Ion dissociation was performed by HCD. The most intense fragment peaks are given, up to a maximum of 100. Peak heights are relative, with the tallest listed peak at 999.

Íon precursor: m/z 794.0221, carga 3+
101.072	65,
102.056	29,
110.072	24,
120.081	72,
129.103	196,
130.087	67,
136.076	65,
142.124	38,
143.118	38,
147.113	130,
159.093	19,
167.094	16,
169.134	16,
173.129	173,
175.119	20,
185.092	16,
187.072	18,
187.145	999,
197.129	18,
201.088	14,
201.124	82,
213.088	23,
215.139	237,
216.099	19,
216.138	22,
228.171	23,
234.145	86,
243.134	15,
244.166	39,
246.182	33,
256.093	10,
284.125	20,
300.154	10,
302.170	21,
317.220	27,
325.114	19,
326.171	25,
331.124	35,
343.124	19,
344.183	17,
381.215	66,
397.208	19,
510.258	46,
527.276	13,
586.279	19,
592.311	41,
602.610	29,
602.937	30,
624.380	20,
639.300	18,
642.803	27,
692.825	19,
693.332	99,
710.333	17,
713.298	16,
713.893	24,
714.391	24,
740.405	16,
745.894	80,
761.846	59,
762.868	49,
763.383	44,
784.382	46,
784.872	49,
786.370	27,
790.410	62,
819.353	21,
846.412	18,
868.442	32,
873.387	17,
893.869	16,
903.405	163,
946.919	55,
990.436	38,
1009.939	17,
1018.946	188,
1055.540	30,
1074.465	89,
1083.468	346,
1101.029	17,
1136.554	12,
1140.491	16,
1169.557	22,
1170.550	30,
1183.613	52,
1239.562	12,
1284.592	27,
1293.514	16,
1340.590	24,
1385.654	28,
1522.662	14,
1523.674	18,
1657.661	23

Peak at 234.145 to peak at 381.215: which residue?
Taking the difference yields 147.070, in agreement with phenylalanine (F), residue mass 147.068.

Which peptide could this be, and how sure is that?
TIEGSSPADNRYSEYAEEFSK 99%

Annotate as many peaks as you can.
| m/z | ion |
|---|---|
| 102.056 | imm. E |
| 120.081 | imm. F |
| 129.103 | y1-H2O |
| 130.087 | y1-NH3 |
| 136.076 | imm. Y |
| 147.113 | y1 |
| 185.092 | SP internal |
| 187.072 | EG internal |
| 187.145 | a2 |
| 197.129 | b2-H2O |
| 201.088 | AE internal |
| 215.139 | b2 |
| 234.145 | y2 |
| 243.134 | IE internal |
| 284.125 | PAD internal |
| 300.154 | IEG internal |
| 326.171 | b3-H2O |
| 344.183 | b3 |
| 381.215 | y3 |
| 510.258 | y4 |
| 639.300 | y5 |
| 710.333 | y6 |
| 761.846 | y12++ |
| 819.353 | y13++ |
| 903.405 | y15++ |
| 946.919 | y16++ |
| 990.436 | y17++ |
| 1009.939 | y18-H2O++ |
| 1018.946 | y18++ |
| 1074.465 | y19-H2O++ |
| 1083.468 | y19++ |

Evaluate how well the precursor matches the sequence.
From the calculated m/z, 794.0240, an error of -2.4 ppm follows.

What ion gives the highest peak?
m/z 187.145 is identified as a2, representing the first 2 residues (TI), charge 1+, minus CO.

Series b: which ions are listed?
b2 and b3.